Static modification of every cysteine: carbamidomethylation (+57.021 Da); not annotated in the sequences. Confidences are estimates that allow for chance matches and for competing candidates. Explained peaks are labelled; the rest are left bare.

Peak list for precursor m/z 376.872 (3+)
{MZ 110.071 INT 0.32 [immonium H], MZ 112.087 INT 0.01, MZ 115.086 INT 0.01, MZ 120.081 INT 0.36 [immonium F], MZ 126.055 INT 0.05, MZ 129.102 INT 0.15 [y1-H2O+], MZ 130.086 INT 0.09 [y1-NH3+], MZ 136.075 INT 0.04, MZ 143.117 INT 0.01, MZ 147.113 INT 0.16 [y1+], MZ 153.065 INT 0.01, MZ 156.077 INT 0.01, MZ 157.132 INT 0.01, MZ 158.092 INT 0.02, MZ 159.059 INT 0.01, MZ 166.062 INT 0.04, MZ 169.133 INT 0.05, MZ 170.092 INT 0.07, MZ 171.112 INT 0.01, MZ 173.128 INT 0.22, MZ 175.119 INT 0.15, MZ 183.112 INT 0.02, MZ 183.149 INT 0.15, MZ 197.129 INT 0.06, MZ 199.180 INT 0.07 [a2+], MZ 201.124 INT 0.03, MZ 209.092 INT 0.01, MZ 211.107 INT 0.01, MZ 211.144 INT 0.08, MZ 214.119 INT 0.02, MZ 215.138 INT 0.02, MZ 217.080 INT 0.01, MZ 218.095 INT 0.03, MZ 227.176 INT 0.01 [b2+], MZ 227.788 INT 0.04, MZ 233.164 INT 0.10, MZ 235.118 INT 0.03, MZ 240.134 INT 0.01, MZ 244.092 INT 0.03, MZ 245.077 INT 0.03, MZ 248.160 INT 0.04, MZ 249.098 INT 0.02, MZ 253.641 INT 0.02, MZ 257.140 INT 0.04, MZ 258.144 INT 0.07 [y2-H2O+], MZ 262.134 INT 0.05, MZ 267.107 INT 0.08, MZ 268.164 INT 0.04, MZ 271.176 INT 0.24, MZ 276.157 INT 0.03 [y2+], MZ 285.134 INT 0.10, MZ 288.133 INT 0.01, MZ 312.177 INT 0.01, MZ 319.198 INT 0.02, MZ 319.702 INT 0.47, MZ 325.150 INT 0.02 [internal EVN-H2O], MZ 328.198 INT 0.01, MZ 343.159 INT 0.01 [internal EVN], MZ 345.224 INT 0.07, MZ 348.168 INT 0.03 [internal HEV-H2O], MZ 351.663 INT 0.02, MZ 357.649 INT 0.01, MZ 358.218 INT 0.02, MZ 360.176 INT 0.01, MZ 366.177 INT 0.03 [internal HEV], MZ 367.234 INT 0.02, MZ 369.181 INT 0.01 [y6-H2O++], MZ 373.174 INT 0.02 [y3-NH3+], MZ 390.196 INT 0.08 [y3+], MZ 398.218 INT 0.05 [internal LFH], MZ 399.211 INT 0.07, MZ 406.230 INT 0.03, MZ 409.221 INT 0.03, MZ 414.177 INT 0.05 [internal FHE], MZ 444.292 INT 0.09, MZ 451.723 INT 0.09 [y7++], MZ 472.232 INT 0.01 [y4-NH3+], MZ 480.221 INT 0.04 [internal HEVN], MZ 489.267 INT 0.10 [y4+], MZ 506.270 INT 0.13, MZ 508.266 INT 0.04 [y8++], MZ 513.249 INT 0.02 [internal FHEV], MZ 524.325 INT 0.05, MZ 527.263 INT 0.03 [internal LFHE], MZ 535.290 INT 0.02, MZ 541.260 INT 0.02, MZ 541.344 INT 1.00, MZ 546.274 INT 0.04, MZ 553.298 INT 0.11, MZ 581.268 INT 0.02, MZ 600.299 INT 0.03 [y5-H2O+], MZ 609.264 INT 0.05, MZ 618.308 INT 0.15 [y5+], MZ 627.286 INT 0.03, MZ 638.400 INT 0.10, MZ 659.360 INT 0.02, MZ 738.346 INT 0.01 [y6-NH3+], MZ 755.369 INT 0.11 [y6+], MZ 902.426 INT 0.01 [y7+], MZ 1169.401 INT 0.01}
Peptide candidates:
1. ILFHEVNEK, 0.99
Modifications: none | Species: Mus musculus | Measured neutral mass: 1127.594 Da

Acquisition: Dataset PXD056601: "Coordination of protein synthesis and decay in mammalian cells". Sample organism: Mus musculus. Protease: trypsin. Instrument: Orbitrap Exploris 480, HCD.